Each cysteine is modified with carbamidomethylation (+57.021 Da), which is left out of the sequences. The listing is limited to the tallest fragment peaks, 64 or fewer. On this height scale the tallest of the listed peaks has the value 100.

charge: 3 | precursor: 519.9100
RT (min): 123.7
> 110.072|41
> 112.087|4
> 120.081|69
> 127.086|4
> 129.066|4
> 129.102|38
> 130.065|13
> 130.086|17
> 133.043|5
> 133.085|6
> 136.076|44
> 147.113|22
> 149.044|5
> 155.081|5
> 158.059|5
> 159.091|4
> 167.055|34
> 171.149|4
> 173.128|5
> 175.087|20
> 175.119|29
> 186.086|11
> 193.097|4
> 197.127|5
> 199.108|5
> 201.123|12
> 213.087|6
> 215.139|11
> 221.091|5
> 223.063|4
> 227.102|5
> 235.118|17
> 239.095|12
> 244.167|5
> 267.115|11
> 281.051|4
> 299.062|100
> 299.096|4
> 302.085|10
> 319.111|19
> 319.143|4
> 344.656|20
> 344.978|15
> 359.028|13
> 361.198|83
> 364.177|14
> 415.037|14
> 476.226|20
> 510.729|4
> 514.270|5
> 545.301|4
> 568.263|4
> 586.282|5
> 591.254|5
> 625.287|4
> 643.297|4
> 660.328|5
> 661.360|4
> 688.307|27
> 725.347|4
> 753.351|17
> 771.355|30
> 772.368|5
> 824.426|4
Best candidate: HPFGFGQVPDN(deam)WR 99%
Modified residues: deamidation on N11 | Elemental formula: C73H96N20O19 | Error: -5.1 ppm | Intensity explained: 45% | Bond coverage: 9 of 12 | Protein's organism: Homo sapiens
Identified fragments: 175.119 (y1), 361.198 (y2), 476.226 (y3), 591.254 (y4), 688.307 (y5), 344.656 (y5++), 235.118 (b2), 586.282 (b5), 643.297 (b6), 771.355 (b7), 364.177 (b3-H2O), 568.263 (b5-H2O), 625.287 (b6-H2O), 753.351 (b7-H2O), 186.086 (internal GQ), 197.127 (internal VP), 213.087 (internal PD), 110.072 (H immonium), 112.087 (R-NH3 immonium), 120.081 (F immonium), 159.091 (W immonium)

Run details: The sample originates from Homo sapiens. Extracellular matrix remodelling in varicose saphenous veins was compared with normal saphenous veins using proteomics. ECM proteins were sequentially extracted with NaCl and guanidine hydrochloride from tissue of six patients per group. Sample details: material: saphenous vein tissue; clinical group: normal saphenous vein; extract: 4 M guanidine hydrochloride extract. Enzymatic digestion was performed using trypsin. Precursors were fragmented using HCD.